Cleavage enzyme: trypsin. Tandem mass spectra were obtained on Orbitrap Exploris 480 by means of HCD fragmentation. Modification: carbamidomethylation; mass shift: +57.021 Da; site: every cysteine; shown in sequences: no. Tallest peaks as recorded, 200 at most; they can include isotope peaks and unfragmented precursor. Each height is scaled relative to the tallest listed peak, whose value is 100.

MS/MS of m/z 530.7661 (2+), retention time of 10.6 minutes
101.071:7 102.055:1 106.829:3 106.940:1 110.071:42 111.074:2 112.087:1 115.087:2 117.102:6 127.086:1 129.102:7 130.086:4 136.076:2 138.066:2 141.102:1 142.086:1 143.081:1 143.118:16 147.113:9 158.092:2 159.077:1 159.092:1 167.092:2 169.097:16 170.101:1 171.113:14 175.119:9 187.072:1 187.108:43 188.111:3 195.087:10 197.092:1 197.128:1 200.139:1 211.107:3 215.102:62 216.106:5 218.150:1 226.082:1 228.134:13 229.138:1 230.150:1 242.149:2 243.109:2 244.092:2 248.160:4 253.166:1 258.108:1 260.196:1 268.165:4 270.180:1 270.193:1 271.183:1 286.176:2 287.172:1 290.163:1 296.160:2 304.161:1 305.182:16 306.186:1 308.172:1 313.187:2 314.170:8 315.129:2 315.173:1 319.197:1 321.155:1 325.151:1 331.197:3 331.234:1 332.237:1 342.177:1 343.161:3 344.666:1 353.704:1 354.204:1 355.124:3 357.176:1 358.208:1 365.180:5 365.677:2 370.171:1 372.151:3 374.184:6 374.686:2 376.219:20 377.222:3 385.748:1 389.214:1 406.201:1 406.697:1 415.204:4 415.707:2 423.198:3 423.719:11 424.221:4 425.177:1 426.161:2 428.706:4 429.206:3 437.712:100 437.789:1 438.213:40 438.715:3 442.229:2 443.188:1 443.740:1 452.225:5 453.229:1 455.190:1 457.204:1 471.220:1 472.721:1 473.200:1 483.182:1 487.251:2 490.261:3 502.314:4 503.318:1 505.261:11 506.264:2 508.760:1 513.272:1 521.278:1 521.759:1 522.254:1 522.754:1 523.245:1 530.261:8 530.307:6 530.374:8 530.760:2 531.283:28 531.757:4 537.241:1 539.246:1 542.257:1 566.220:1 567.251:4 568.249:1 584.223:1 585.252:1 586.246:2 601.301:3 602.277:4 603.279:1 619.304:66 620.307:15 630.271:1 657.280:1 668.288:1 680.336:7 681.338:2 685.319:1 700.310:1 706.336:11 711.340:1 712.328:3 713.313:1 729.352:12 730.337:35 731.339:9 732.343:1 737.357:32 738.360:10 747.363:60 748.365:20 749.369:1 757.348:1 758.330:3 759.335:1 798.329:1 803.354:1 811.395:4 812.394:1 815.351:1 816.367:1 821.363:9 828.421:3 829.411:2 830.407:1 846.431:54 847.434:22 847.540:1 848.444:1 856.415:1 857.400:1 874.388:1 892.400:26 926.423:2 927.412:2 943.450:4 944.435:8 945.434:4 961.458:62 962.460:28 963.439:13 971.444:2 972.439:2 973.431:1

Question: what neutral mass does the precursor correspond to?
Subtract 1.00728 from the m/z and multiply the result by 2: 1059.518 Da.

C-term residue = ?
K, lysine.

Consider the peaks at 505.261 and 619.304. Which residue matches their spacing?
For a gap of 114.043, the match is asparagine (N), with residue mass 114.043.

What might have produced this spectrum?
VDVQNEAGTK
Posterior probability: 99%

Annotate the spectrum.
  619.30 y(6)
  961.46 y(9)
  215.10 b(2)
  747.36 y(7)
  846.43 y(8)
  187.11 a(2)
  730.34 y(7)-NH3
  962.46 y(9)+i
  847.43 y(8)+i
  376.22 y(4)
  748.37 y(7)+i
  305.18 y(3)
  620.31 y(6)+i
  228.13 internal-VQ
  729.35 y(7)-H2O
  505.26 y(5)
  423.72 y(8)(2+)
  147.11 y(1)
  731.34 y(7)-NH3+i
  944.44 y(9)-NH3
  314.17 b(3)
  101.07 immonium Q
  129.10 y(1)-H2O
  374.18 y(7)(2+)
  216.11 b(2)+i
  365.18 y(7)-H2O(2+)
  424.22 y(8)(2+)+i
  248.16 y(2)
  415.20 y(8)-NH3(2+)
  945.43 y(9)-NH3+i
  602.28 y(6)-NH3
  943.45 y(9)-H2O
  130.09 y(1)-NH3
  343.16 internal-DVQ
  372.15 internal-QNE
  377.22 y(4)+i
  188.11 a(2)+i
  828.42 y(8)-H2O
  487.25 y(5)-H2O
  244.09 internal-NE
  829.41 y(8)-NH3
  442.23 b(4)
  506.26 y(5)+i
  374.69 y(7)(2+)+i
  243.11 internal-QN
  315.13 internal-NEA
  296.16 b(3)-H2O
  286.18 a(3)
  415.71 y(8)-NH3(2+)+i
  443.19 internal-QNEA
  471.22 internal-VQNE
  226.08 internal-NE-H2O
  306.19 y(3)+i
  342.18 internal-VQN
  848.44 y(8)+2i
  258.11 internal-EAG
  159.08 internal-GT
  230.15 y(2)-H2O
  287.17 y(3)-H2O
  358.21 y(4)-H2O
  668.29 b(6)-NH3
  200.14 internal-VQ-CO
  229.14 internal-VQ+i
  603.28 y(6)-NH3+i
  457.20 internal-DVQN
  102.06 immonium E
  685.32 b(6)
  472.72 y(9)-NH3(2+)
  197.09 b(2)-H2O
  522.75 p-NH3(2+)+i
  522.25 p-NH3(2+)
  315.17 b(3)+i
  732.34 y(7)-NH3+2i
  539.25 b(5)-NH3
  521.76 p-H2O(2+)
  749.37 y(7)+2i